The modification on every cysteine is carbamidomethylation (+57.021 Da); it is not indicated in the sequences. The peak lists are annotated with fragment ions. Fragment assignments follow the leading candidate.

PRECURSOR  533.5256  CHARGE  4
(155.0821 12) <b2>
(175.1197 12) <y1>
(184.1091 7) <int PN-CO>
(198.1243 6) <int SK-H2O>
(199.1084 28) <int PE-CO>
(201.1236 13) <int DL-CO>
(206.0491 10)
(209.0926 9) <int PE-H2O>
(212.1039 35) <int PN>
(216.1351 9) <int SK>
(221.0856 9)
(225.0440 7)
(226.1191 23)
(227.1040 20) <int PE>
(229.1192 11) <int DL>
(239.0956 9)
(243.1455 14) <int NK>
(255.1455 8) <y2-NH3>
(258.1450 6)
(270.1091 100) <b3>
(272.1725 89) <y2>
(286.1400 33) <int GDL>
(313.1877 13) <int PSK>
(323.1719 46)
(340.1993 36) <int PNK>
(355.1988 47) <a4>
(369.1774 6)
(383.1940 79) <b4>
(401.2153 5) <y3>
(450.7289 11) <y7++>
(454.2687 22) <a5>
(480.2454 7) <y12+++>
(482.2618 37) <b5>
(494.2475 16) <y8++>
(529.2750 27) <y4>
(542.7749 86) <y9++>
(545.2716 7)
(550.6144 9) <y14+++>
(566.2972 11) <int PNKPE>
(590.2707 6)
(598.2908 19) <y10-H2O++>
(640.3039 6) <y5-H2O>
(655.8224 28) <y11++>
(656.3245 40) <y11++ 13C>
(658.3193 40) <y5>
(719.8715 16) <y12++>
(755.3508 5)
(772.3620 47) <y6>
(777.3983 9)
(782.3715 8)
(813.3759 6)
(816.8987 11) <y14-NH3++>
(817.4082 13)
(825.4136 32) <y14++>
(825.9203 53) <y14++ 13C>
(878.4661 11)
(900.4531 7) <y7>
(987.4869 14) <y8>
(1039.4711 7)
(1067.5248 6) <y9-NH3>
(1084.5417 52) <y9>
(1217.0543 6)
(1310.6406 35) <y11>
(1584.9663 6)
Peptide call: PGDLVPNKPEPSKNEQEPR
Confidence in the match: 0.99
Other contenders: none close
Error: +1.3 ppm
Share of listed intensity explained: 86%
Organism: Gibberella zeae
Residues the ladder does not order: P1-G2, P6-N7, P9-E10

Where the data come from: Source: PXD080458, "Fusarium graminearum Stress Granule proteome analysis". The sample comes from Fusarium graminearum. Recorded for this sample: extract: stress granule-enriched fraction. The protease used was trypsin. Data were collected on Q Exactive.